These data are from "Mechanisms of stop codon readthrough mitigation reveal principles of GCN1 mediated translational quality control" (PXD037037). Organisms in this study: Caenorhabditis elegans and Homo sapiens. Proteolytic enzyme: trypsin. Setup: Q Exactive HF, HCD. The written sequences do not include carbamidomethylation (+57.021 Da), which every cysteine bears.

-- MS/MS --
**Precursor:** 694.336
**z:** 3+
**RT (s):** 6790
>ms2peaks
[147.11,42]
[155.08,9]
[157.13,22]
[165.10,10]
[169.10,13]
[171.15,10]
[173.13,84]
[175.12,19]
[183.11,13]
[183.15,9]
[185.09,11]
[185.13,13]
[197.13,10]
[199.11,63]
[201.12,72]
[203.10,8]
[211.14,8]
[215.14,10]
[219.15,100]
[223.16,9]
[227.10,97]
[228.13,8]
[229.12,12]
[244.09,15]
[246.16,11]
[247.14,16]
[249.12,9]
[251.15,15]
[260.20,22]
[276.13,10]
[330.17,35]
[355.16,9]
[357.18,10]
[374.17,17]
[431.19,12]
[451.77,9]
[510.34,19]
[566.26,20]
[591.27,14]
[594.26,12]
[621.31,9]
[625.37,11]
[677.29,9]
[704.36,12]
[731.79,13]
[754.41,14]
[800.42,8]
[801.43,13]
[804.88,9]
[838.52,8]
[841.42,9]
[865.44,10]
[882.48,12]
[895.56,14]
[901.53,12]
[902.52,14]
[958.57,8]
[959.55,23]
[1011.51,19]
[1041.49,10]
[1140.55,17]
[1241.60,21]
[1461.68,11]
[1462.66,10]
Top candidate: FVPEFGYTEEQEDHIIK, 99%
Molecular formula: C96H137N21O31; Cleavages seen: 12 of 16; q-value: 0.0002; Taxon: Caenorhabditis elegans; Observed mass: 2079.986 Da; Order not fixed by the main ion series: F1-V2, P3-E4, G6-Y7, H14-I15
Fragment annotation: 147.11 is y1 +K | 260.20 is y2 +I | 510.34 is y4 +HI | 625.37 is y5 +D | 754.41 is y6 +E | 882.48 is y7 +Q | 1011.51 is y8 +E | 1140.55 is y9 +E | 1241.60 is y10 +T | 621.31 is y10²⁺ | 1461.68 is y12 +GY | 804.88 is y13²⁺ +F | 247.14 is b2 +FV | 865.44 is y7-NH3 | 219.15 is a2 | 374.17 is int PEF | 431.19 is int PEFG | 594.26 is int PEFGY